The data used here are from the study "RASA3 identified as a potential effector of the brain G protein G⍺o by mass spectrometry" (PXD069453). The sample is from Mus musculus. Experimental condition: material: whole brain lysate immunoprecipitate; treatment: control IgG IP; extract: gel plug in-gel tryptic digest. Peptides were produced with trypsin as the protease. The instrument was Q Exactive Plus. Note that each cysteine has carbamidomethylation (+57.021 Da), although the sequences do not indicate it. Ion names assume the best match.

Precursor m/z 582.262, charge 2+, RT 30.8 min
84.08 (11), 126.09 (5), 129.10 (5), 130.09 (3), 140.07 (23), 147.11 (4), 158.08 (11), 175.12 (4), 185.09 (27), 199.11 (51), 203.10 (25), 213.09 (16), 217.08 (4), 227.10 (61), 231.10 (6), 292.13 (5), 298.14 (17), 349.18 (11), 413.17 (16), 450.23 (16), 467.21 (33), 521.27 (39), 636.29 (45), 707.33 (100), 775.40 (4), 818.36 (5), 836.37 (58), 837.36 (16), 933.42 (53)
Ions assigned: 175.12 -> y1, 199.11 -> internal-TP, 203.10 -> a2, 213.09 -> b2-H2O, 227.10 -> internal-PE, 231.10 -> b2, 298.14 -> internal-PEA, 349.18 -> y3, 413.17 -> internal-PEAD, 450.23 -> y4, 467.21 -> y9^2+, 521.27 -> y5, 636.29 -> y6, 707.33 -> y7, 818.36 -> y8-H2O, 836.37 -> y8, 933.42 -> y9
Peptide call: ETPEADATSSR (confidence 99%)
Mods: none
Monoisotopic mass: 1162.5102 Da
Backbone bonds with an ion: 8 of 10
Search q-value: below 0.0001
Residues whose order the peaks leave open: E1-T2